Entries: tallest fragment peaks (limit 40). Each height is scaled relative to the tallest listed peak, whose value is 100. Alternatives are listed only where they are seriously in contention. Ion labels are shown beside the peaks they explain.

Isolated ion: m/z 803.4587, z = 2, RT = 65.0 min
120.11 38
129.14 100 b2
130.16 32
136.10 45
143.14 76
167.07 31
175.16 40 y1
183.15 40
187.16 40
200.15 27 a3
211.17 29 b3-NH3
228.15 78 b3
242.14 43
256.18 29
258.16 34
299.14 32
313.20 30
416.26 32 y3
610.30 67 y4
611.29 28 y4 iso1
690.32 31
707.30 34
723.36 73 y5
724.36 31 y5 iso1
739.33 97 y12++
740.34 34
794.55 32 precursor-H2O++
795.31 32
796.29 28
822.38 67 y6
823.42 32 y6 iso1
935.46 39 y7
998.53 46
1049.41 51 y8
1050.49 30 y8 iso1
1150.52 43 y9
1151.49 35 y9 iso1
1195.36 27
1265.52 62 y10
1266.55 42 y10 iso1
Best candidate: AGVIDTNLVLH[+57.0215]QLR
Assignment confidence: probable, 90%
PTMs: carbamidomethylation on H11
Monoisotopic mass: 1604.8998 Da
Precursor error: +1.9 ppm
Intensity explained: 59%
Backbone bonds with an ion: 11 of 13
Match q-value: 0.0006

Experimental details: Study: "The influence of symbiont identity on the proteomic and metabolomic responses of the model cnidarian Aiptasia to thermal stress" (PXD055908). The sample derives from Exaiptasia diaphana. Cleavage enzyme: trypsin. Spectra were acquired by HCD fragmentation; the instrument was Orbitrap Fusion Lumos. Fragment masses are of low resolution, good to about 0.5 m/z.